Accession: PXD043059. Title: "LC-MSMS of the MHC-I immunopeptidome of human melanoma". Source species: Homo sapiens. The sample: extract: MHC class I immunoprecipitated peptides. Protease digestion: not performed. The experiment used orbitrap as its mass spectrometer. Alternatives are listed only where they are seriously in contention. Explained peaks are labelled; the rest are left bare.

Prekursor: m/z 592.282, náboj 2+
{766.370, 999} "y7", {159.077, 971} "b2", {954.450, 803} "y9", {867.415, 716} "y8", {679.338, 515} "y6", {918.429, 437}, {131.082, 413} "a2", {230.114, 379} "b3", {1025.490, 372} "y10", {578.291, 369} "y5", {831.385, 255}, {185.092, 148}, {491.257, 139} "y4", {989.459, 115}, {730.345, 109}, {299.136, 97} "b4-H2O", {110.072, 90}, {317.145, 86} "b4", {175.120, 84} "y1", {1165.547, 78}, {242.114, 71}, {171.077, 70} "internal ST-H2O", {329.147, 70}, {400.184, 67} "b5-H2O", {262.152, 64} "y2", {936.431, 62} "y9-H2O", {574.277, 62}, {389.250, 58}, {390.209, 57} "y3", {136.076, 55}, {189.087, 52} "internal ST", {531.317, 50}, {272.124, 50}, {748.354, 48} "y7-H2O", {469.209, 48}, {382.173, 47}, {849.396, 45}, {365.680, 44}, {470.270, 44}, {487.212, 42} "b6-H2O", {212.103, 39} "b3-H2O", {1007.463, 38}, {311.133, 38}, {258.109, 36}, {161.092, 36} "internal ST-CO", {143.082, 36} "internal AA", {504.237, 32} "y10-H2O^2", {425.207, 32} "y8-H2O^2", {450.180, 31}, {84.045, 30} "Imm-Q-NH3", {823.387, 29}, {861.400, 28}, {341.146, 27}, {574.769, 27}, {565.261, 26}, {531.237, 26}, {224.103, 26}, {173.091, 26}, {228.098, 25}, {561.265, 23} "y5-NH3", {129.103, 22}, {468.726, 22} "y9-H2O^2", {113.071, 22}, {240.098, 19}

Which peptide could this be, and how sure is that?
SAASTSTSTQSR, near certain

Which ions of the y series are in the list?
y1, y2, y3, y4, y5, y6, y7, y8, y9 and y10.

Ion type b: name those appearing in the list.
b2, b3 and b4.